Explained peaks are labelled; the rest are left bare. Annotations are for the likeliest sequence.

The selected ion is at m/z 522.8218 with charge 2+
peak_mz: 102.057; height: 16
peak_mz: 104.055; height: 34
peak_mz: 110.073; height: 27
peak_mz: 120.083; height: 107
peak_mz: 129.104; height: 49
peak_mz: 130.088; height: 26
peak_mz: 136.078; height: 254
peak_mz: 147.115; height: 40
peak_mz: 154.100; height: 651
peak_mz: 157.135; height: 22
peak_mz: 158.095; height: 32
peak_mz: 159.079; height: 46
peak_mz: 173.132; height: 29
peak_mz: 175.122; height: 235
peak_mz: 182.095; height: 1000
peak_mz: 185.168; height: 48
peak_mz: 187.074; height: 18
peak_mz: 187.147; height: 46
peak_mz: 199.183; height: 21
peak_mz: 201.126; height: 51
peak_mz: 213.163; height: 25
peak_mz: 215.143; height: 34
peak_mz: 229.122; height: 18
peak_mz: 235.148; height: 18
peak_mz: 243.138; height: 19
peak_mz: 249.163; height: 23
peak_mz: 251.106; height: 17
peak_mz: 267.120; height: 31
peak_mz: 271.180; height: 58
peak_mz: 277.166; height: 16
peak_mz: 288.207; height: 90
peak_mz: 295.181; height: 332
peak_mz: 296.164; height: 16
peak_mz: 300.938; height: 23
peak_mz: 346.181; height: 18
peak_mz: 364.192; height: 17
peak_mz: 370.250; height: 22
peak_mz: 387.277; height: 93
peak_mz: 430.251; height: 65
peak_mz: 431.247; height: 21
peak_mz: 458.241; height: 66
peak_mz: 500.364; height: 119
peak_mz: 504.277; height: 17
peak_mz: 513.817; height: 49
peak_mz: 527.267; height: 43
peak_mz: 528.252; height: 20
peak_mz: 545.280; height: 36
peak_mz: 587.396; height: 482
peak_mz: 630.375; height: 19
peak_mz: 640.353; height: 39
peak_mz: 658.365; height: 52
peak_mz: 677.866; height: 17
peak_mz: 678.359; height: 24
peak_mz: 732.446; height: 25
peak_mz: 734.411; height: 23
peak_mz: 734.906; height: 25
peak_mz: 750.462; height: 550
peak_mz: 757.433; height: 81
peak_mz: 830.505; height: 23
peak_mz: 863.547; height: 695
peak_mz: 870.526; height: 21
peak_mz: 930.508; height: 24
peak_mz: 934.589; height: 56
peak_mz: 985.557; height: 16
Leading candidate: unidentified

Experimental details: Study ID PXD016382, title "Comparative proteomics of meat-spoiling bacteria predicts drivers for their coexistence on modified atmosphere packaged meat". Digested with trypsin. Mass spectrometer Q Exactive HF-X, fragmentation HCD.